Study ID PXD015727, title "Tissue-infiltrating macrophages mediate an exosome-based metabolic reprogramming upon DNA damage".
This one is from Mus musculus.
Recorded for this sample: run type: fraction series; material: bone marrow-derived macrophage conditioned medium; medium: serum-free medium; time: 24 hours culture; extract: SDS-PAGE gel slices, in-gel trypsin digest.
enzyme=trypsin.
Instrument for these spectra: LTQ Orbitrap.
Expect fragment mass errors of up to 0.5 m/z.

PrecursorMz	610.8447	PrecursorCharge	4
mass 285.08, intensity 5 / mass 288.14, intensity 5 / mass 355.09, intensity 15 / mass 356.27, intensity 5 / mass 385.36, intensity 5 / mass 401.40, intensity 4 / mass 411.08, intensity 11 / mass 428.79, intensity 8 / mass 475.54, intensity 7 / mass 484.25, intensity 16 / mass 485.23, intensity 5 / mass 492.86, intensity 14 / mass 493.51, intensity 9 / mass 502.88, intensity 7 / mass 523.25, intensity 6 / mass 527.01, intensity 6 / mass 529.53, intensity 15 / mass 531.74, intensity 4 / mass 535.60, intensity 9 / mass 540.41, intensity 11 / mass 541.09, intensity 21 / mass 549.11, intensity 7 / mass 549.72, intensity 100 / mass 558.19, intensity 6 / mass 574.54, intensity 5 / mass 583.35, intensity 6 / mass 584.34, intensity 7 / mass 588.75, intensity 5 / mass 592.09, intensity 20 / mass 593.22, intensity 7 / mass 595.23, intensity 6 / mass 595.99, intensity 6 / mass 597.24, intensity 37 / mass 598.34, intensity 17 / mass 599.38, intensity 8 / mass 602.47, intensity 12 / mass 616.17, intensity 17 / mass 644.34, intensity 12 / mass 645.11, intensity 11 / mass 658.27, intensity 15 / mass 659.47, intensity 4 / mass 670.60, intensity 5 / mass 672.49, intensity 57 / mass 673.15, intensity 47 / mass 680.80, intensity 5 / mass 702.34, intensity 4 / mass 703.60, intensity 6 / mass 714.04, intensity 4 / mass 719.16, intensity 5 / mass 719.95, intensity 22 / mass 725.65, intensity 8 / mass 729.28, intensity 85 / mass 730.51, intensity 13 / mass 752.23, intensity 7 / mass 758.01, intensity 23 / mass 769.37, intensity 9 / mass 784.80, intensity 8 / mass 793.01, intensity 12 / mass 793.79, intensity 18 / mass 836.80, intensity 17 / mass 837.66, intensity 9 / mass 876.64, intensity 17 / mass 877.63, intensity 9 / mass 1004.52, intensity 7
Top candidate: [+57.0215]-INKEQVSQLLPEKFAEQLIR - 0.50
Peak identities: 285.08 = b2; 288.14 = y2; 401.40 = y3; 411.08 = y10+++; 428.79 = b7++; 492.86 = b8++; 502.88 = y8++; 529.53 = y4; 549.72 = b9++; 597.24 = b10-H2O++ or b10-NH3++; 616.17 = y10++; 658.27 = y5; 659.47 = y5 isotope; 672.49 = y11++; 729.28 = y6 or y12++; 769.37 = b6; 793.01 = y13++; 836.80 = y14++; 876.64 = y7; 877.63 = y7 isotope; 1004.52 = y8